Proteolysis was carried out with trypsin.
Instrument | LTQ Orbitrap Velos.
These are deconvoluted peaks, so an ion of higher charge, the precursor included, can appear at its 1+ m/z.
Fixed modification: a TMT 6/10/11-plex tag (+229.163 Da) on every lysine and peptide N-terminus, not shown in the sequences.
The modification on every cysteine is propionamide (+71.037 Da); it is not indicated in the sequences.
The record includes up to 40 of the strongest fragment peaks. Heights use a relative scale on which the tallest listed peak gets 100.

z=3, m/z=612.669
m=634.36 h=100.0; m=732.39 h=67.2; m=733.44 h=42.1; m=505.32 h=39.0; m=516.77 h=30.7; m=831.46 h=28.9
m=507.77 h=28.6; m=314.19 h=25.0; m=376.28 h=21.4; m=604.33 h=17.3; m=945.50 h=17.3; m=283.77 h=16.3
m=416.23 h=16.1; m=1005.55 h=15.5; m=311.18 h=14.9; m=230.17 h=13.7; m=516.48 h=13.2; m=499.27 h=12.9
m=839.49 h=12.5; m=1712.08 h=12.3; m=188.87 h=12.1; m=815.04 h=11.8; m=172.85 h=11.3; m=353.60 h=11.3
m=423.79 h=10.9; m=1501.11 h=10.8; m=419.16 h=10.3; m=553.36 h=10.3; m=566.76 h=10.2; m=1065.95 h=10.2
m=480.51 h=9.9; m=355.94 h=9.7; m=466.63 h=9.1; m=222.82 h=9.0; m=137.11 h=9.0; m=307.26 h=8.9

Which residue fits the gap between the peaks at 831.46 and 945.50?
A difference of 114.04 is observed; it matches asparagine (N), residue mass 114.04.

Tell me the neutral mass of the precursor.
Taking the proton mass 1.00728 off the m/z and then multiplying by 3 gives 1834.985 Da.

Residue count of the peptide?
12 residues long.

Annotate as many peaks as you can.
{"230.17": "whole tag", "376.28": "y1", "505.32": "y2", "604.33": "b3", "634.36": "y3", "732.39": "b4", "733.44": "y4", "831.46": "b5", "945.50": "b6", "1005.55": "y7"}

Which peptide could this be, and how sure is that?
ISCQVNSAVEEK
Estimated confidence: 0.99
Not ruled out: none in contention

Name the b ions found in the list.
b3, b4, b5 and b6.

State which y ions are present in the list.
y1, y2, y3, y4 and y7.